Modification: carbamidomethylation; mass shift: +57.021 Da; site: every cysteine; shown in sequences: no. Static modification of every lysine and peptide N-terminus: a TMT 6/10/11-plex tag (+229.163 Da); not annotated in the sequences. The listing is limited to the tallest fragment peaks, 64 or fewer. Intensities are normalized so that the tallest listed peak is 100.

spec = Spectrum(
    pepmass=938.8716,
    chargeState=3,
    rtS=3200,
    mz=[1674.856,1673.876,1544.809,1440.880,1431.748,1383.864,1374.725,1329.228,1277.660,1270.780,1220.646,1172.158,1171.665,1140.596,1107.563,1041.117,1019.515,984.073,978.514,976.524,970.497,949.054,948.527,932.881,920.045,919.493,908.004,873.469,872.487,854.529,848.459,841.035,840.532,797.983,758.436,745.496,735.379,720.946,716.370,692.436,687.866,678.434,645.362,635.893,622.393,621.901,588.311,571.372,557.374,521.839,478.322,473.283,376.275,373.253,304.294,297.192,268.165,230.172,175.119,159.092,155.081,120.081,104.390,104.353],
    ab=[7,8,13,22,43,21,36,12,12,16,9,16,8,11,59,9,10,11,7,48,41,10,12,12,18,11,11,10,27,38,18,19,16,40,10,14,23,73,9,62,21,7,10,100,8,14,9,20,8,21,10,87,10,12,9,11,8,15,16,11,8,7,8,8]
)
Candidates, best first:
1. TGKPLSVELGPGIMGAIFDGIQR (0.99)
Chemical formula: C121[13C]8H214N30[15N]2O35S; Calculated monoisotopic mass: 2813.5879 Da; Precursor mass error: +1.8 ppm; Backbone bonds with an ion: 17 of 22; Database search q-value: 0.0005; Protein's organism: Rattus norvegicus; Precursor neutral mass: 2813.593 Da; Order taken from the database: T1-K3, P4-L5, G20-Q22
Peaks accounted for: 175.119 is y1 | 473.283 is y4 | 588.311 is y5 | 735.379 is y6 | 848.459 is y7 | 919.493 is y8 | 976.524 is y9 | 1107.563 is y10 | 1220.646 is y11 | 1277.660 is y12 | 1374.725 is y13 | 687.866 is y13++ | 1431.748 is y14 | 716.370 is y14++ | 1673.876 is y16 | 745.496 is b3 | 373.253 is b3++ | 478.322 is b5++ | 521.839 is b6++ | 571.372 is b7++ | 1270.780 is b8 | 635.893 is b8++ | 1383.864 is b9 | 692.436 is b9++ | 1440.880 is b10 | 720.946 is b10++ | 797.983 is b12++ | 854.529 is b13++ | 920.045 is b14++ | 984.073 is b16++ | 1171.665 is b19++ | 978.514 is y19-NH3++ | 155.081 is GP internal | 268.165 is LGP internal | 120.081 is immonium F | 230.172 is tag ion | 1172.158 is b19++ iso1

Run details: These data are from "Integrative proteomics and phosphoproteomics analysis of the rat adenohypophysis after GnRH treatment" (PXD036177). Species of origin: Rattus norvegicus. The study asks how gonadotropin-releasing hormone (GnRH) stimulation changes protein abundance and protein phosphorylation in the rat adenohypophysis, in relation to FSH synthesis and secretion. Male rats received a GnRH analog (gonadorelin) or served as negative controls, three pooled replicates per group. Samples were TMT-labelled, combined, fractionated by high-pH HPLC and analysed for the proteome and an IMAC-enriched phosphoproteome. Proteins were cut into peptides with trypsin. MS instrument: Q Exactive HF | fragmentation: HCD.